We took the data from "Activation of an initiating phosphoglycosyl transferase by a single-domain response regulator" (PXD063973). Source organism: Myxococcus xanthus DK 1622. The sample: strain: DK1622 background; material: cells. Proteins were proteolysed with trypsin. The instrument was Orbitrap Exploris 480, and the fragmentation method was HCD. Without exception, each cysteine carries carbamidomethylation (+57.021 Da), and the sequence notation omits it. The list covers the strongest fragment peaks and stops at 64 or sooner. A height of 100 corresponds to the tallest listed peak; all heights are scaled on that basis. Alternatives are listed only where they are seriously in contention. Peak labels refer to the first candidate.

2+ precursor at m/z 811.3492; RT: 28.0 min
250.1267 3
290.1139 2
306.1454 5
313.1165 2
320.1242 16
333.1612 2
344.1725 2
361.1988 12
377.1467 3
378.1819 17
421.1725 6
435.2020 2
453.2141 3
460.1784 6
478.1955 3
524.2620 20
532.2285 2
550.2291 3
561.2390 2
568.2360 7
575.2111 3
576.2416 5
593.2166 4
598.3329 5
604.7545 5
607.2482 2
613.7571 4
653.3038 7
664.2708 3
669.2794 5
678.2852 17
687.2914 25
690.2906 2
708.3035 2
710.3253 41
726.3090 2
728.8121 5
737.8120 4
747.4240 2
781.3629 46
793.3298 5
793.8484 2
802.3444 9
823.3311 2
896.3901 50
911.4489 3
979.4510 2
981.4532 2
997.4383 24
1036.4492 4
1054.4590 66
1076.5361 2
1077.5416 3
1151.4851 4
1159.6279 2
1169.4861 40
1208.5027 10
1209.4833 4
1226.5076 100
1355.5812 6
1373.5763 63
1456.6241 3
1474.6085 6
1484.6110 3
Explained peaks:
y(2): 361.1988
y(3): 524.2620
y(4): 653.3038
y(5): 710.3253
y(6): 781.3629
y(7): 896.3901
y(8): 997.4383
y(9): 1054.4590
y(10): 1169.4861
y(11): 1226.5076
y(11)^2: 613.7571
y(12): 1373.5763
y(12)^2: 687.2914
y(13)^2: 737.8120
b(4): 453.2141
b(5): 568.2360
b(7): 726.3090
y(2)-NH3: 344.1725
y(9)-H2O: 1036.4492
y(10)-H2O: 1151.4851
y(10)-H2O^2: 576.2416
y(11)-H2O: 1208.5027
y(11)-NH3: 1209.4833
y(11)-H2O^2: 604.7545
y(12)-H2O^2: 678.2852
y(13)-H2O: 1456.6241
y(13)-H2O^2: 728.8121
b(3)-H2O: 378.1819
b(4)-H2O: 435.2020
b(5)-H2O: 550.2291
b(6)-H2O: 607.2482
b(7)-H2O: 708.3035
b(8)-H2O: 823.3311
precursor-H2O^2: 802.3444
internal TFG: 306.1454
internal FGD: 320.1242
internal FGDG: 377.1467
internal TFGD: 421.1725
Candidate peptides:
  FTFGDGTDAGEYWR - 0.99
PTMs: none
Calculated mass: 1620.6845 Da
Precursor mass error: -0.4 ppm
Share of listed intensity explained: 88%
Bond coverage: 12 of 13
Source protein: Uncharacterized protein (MXAN_5162, Q1D208)